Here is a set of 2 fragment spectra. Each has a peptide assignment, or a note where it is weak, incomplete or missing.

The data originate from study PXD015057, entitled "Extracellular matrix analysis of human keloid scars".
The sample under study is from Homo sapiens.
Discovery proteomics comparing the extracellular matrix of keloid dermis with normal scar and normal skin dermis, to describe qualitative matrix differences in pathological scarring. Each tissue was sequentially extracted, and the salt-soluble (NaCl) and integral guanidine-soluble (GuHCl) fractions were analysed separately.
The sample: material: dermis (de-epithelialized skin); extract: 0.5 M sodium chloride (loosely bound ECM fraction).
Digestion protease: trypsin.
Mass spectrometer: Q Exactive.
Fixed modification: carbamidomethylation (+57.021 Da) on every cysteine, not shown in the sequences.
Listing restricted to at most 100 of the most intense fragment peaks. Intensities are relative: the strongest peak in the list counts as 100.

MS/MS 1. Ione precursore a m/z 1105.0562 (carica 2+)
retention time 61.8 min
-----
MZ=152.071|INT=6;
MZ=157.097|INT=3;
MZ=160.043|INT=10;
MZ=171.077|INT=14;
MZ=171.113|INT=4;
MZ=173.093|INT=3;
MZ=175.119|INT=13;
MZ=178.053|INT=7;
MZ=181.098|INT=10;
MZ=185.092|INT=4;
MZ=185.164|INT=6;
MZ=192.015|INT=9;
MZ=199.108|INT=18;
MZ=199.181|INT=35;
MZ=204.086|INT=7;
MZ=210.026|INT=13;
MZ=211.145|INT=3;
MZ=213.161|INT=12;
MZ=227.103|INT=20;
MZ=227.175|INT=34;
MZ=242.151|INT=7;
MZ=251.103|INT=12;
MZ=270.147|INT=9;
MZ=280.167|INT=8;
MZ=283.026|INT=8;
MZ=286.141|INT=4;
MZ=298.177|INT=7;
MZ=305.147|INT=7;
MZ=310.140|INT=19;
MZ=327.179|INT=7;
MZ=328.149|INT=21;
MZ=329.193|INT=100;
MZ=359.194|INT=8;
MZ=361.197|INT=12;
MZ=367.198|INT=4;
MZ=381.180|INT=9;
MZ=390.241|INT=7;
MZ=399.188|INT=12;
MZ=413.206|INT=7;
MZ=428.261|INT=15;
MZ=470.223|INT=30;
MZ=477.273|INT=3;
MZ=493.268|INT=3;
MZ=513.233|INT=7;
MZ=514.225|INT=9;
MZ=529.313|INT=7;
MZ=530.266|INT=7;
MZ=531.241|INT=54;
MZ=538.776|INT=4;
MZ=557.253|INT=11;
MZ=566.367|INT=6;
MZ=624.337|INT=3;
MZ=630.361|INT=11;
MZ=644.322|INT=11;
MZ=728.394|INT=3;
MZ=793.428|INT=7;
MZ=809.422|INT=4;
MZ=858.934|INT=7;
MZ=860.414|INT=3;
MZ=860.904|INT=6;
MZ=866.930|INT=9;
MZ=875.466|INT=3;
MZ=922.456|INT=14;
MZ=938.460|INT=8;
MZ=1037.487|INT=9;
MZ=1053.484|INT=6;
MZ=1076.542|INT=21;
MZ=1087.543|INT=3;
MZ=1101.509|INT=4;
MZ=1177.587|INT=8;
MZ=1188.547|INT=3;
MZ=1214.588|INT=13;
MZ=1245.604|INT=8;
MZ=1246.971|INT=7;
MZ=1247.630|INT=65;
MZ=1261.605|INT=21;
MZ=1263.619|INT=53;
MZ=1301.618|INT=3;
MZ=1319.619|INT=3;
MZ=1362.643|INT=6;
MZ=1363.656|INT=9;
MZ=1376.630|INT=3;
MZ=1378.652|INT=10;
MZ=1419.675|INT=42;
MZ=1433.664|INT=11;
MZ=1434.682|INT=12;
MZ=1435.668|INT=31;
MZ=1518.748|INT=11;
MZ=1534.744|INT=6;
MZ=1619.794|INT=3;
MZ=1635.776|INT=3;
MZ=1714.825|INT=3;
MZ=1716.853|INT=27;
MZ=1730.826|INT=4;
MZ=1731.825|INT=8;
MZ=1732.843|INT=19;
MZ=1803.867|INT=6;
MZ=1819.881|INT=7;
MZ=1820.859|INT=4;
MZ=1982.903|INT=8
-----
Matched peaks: y1 = 175.119, y3 = 329.193, y4 = 428.261, y5 = 529.313, y6 = 630.361, y7 = 793.428, y8 = 922.456, y9 = 1037.487, y11 = 1247.630, y12 = 1362.643, y13 = 1419.675, y14 = 1518.748, y15 = 1619.794, y16 = 1732.843, y16++ = 866.930, y17 = 1819.881, y18 = 1982.903, b2 = 227.175, b3 = 390.241, b4 = 477.273, y16-H2O = 1714.825, a2 = 199.181, int TVP-H2O = 280.167, int TVP = 298.177, y12 isotope = 1363.656
Possible peptides:
1) IIYSP(ox)TVGDPIDEYTTVPGR [uncertain, 60%]
2) IIYSPTVGDP(ox)IDEYTTVPGR [outside chance, 15%]
Neutral mass: 2208.098 Da

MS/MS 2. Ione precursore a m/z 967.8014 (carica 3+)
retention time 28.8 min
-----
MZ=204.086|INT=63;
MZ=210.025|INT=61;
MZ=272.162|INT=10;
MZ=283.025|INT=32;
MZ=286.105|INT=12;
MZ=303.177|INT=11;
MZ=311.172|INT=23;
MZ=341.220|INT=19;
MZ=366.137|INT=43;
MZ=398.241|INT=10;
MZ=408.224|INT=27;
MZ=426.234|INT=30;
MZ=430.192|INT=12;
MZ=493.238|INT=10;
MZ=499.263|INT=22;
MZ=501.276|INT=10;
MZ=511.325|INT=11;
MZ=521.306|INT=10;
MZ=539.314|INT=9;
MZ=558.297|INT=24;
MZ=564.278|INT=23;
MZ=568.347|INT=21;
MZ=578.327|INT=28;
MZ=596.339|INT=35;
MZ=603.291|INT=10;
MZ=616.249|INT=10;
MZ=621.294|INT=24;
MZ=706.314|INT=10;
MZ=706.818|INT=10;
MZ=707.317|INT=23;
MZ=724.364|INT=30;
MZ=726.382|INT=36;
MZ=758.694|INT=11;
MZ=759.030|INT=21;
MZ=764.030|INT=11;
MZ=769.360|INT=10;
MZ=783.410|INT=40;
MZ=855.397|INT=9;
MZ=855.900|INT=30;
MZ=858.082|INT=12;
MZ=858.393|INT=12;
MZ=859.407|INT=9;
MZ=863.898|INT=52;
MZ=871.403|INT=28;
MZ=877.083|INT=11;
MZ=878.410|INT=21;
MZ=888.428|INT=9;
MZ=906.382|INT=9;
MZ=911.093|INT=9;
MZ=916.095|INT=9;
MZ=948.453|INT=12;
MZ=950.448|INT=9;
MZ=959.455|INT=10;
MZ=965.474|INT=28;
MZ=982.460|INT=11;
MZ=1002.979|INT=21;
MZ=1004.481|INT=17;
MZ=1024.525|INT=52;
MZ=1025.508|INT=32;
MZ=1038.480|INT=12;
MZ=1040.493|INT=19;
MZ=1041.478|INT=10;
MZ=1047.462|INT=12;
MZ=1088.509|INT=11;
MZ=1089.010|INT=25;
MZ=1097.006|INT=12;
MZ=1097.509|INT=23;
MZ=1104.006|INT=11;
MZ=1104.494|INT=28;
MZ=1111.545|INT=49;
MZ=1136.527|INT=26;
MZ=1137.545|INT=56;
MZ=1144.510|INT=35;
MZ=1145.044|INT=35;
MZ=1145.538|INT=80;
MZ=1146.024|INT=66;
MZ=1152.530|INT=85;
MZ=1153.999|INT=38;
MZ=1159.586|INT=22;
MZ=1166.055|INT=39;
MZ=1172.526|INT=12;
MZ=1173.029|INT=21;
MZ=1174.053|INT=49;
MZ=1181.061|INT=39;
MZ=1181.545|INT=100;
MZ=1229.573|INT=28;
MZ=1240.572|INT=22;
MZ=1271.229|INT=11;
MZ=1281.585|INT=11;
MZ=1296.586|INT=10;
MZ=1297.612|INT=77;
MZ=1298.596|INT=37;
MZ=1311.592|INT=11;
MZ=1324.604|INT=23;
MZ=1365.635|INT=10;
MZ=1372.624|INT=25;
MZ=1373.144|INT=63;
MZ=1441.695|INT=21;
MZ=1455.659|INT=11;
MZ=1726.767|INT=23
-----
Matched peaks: y3 = 303.177, y5 = 501.276, y6 = 558.297, y8 = 726.382, y9 = 783.410, y12 = 1024.525, y13 = 1111.545, y15 = 1297.612, y19++ = 855.900, y24++ = 1040.493, y25++ = 1097.006, b3 = 272.162, b5 = 426.234, b6 = 539.314, b7 = 596.339, b25++ = 1088.509, y23-H2O++ = 1002.979, y27-H2O++ = 1173.029, y28-H2O++ = 1229.573, b4-H2O = 311.172, b5-H2O = 408.224, b6-H2O = 521.306, b7-H2O = 578.327, a5 = 398.241, a6 = 511.325, a7 = 568.347, int P(ox)GD = 286.105, int DKGE = 430.192, b25++ isotope = 1089.010, y25++ isotope = 1097.509
Possible peptides:
1) GLTGPIGP(ox)P(ox)GP(ox)AGAP(ox)GDKGESGPSGPAGPTGAR [uncertain, 40%]
Neutral mass: 2900.382 Da